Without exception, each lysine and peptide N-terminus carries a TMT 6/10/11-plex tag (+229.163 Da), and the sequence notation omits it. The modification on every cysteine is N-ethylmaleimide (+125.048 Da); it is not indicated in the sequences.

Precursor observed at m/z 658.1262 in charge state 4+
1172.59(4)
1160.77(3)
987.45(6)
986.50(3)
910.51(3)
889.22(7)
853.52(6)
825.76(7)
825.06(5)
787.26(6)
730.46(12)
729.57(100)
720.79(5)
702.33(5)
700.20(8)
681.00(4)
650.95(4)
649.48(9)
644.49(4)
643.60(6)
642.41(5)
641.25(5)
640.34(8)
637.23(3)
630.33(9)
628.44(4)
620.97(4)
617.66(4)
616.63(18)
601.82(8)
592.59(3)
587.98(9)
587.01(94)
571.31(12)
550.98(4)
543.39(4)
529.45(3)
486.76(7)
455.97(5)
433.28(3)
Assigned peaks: [(455.97, "b7++"), (529.45, "b8++"), (550.98, "y7++"), (587.01, "b9++"), (616.63, "y8++"), (681.00, "y9++"), (702.33, "y4"), (729.57, "y10++"), (853.52, "b6"), (889.22, "y13++"), (910.51, "b7"), (1172.59, "b9")]
Best match: RILAGLGFDPEMQNRPTQK
Confidence: 99%
Precursor error: +6.9 ppm | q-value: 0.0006 | Organism: Mus musculus | Measured neutral mass: 2628.476 Da

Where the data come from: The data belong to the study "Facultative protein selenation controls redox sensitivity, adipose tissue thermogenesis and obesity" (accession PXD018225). Sample source (organism): Mus musculus. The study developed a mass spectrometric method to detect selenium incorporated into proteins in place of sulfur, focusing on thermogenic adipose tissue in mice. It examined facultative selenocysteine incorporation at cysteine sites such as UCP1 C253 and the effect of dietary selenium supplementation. Peptides were generated by digestion with trypsin. For these measurements the instrument was LTQ Orbitrap Velos and fragmentation was done by CID. MS2 resolution: low (0.5 m/z tolerance).